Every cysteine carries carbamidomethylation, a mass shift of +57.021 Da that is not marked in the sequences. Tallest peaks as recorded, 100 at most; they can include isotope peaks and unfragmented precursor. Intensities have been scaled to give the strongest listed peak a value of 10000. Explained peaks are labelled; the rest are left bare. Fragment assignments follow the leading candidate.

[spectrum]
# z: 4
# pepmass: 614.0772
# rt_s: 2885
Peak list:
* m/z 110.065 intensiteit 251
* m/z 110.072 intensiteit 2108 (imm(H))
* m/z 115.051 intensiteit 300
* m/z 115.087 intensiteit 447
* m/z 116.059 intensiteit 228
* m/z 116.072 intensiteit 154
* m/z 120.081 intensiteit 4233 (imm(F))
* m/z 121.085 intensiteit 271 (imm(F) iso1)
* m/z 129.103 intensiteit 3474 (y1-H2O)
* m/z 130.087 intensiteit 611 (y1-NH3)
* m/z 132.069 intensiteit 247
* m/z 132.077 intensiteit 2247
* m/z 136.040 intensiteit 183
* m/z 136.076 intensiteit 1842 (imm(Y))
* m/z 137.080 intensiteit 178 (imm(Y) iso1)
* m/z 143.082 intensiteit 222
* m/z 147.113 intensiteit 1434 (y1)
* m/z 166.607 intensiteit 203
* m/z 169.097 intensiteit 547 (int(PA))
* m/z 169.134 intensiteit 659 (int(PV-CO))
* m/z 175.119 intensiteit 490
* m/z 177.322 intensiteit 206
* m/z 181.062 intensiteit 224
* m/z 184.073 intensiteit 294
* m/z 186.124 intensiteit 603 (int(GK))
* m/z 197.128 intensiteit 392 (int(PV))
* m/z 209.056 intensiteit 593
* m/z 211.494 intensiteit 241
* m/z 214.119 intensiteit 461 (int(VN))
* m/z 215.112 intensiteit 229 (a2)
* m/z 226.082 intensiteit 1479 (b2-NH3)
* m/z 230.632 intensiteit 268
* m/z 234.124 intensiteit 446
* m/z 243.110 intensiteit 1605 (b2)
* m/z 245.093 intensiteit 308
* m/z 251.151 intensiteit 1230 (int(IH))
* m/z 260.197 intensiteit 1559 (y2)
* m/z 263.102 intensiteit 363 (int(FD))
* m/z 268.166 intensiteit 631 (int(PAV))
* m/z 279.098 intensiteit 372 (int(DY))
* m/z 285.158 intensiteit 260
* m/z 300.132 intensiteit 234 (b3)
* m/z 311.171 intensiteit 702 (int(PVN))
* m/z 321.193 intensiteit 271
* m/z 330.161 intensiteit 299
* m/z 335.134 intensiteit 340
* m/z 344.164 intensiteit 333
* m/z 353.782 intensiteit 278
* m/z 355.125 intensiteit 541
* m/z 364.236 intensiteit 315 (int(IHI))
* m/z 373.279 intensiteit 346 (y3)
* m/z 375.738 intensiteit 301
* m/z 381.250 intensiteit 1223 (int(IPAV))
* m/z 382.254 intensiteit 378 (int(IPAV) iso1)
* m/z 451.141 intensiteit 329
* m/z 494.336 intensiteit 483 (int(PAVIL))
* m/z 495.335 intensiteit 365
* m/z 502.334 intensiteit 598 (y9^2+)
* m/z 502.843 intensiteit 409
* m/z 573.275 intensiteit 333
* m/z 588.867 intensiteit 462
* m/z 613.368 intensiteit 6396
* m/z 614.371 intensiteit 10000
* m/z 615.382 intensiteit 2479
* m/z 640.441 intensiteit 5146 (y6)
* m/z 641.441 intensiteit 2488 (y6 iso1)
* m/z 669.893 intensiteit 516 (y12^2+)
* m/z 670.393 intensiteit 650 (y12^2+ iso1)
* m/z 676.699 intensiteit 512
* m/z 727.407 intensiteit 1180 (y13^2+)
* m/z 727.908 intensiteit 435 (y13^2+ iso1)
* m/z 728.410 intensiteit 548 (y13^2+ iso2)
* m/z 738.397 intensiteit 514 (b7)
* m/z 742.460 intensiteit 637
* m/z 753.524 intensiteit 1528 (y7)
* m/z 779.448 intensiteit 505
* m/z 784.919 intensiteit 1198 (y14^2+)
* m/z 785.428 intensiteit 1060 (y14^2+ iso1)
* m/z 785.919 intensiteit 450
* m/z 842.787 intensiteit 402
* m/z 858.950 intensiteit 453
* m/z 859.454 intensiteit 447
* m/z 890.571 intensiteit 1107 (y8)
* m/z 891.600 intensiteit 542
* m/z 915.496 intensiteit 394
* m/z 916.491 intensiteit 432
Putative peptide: NQGKPVNFDDYGDIHIPAVILK
Match probability: 99%
Mods: none
Intensity explained: 56%
Bonds covered: 13 of 21
Neutral mass: 2452.280 Da

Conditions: The origin of the sample is Homo sapiens. Fragmentation by HCD.